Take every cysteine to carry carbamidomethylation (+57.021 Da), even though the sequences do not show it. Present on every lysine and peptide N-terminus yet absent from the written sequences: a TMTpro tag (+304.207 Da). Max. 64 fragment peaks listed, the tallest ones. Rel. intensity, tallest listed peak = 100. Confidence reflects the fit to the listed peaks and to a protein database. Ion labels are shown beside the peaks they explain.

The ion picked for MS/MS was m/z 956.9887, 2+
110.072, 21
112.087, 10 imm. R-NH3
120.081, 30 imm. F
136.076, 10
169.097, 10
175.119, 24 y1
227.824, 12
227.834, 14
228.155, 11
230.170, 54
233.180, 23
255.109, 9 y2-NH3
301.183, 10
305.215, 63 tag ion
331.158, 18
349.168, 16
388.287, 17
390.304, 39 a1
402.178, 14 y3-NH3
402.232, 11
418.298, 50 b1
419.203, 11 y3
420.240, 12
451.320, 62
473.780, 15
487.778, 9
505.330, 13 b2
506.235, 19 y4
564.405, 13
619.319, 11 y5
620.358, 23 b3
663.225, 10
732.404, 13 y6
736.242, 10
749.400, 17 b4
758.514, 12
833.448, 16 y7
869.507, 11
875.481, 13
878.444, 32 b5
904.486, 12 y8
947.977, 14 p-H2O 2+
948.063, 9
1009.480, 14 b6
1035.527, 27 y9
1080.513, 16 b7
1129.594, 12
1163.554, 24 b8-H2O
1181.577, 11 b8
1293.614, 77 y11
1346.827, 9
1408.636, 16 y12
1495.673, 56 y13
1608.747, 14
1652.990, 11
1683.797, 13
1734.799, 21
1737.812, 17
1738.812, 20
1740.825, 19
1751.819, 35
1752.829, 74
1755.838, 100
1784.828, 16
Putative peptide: LSDEEMATILSFN(-17.03)R (75%); other (25%)

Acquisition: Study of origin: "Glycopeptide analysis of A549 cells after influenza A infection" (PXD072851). The sample: organism: Homo sapiens; influenza A virus; strain: A549; material: cells; fraction: F14. The peptides come from proteins digested with trypsin. Fragmentation | HCD.